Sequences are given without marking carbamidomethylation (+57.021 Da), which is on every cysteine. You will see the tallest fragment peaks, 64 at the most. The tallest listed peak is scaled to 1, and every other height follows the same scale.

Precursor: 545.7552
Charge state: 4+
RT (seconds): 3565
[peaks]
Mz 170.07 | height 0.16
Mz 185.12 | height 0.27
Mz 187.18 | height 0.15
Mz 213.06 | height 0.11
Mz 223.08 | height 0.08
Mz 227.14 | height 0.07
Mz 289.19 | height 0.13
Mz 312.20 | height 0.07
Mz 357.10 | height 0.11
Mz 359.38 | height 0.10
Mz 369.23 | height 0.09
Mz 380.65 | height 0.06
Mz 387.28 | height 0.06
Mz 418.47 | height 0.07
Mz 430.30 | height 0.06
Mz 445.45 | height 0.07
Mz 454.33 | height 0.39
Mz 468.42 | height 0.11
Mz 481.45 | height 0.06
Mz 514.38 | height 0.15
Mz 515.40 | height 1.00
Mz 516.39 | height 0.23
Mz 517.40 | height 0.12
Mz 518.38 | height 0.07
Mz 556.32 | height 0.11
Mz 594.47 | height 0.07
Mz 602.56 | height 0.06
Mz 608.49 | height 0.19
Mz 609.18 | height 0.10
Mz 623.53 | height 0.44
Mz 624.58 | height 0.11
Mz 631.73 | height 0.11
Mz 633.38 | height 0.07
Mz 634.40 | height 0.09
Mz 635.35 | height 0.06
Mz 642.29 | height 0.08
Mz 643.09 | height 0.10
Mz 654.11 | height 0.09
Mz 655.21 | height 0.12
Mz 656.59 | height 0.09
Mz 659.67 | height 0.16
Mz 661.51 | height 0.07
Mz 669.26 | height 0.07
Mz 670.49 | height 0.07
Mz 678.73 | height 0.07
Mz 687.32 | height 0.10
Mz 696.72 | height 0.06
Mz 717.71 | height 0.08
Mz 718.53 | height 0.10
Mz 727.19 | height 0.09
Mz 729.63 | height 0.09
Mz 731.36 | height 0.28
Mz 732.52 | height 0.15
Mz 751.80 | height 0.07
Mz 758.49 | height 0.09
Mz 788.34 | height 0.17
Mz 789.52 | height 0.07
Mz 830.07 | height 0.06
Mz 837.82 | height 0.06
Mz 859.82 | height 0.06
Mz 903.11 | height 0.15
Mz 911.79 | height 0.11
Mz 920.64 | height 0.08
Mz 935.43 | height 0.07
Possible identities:
  VLYSSEAFPTNFRDPEAAK + a calcium ion in place of two protons (+37.947 Da) (site open) | 0.90
Explained peaks: 515.40 (y5) | 623.53 (y11^2) | 185.12 (a2) | 516.39 (y5+i) | 788.34 (b7) | 903.11 (y16^2) | 289.19 (y3) | 213.06 (b2) | 935.43 (b8) | 789.52 (b7+i)

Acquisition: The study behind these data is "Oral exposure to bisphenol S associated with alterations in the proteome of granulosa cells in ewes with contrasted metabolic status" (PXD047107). The sample originates from Ovis aries. Sample details: strain: Ile-de-France; material: granulosa cells from preovulatory follicles; fraction: gel band 2. The proteins had been digested by trypsin. The data come from LTQ Orbitrap Velos. Low-resolution MS/MS; allow 0.5 m/z on fragment masses.